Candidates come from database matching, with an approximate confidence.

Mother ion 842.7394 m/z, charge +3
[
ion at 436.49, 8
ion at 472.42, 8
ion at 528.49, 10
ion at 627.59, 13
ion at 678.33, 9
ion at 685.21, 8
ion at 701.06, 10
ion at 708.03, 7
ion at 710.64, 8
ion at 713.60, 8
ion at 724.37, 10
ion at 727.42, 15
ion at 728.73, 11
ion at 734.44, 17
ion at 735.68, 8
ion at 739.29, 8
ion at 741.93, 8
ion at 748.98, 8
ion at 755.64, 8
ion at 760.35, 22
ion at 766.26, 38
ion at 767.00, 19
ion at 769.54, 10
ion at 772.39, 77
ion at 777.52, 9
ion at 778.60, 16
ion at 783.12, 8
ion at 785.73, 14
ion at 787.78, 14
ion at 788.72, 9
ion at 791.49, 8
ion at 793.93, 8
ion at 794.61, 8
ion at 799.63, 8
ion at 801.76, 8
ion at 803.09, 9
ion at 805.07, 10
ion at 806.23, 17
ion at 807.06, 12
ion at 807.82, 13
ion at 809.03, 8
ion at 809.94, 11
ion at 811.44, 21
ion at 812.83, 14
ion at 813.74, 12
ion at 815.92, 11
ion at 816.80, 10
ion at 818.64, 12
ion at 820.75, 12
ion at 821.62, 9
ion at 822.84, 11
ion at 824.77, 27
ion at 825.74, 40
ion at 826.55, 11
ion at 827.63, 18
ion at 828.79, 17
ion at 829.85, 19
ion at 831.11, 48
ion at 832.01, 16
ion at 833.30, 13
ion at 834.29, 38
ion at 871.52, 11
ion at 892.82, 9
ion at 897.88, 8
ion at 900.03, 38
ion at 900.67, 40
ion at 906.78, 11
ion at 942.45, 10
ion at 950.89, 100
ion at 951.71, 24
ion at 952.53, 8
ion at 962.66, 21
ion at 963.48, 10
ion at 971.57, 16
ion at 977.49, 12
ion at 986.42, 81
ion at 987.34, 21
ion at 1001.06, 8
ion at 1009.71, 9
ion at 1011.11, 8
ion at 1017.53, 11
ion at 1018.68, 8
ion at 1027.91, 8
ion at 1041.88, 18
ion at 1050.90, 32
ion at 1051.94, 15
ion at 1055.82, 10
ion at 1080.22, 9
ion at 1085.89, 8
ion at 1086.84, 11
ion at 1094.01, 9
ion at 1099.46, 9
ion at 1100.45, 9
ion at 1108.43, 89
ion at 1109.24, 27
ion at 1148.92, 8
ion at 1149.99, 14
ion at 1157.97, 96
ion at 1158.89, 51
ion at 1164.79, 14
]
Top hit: LVVDEATNDDNSVVALHPETMEK, 99%
Mods: none | Monoisotopic mass: 2525.1955 Da | Matched intensity: 28% | Neutral mass: 2525.196 Da
Fragment assignments: 734.44 [y6], 871.52 [y7], 436.49 [y7++], 785.73 [y14++], 900.03 [y16++], 950.89 [y17++], 986.42 [y18++], 1050.90 [y19++], 1108.43 [y20++], 739.29 [y20+++], 1157.97 [y21++]

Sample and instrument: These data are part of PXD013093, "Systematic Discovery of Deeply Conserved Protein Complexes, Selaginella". This sample is of Selaginella moellendorffii origin. Recorded for this sample: run type: fraction series; material: green tissue; extract: native protein extract, size exclusion chromatography; fraction: SEC fraction 26. Proteins were cut into peptides with trypsin. Spectra were acquired on Orbitrap Fusion Lumos. Fragment masses are of low resolution, good to about 0.5 m/z.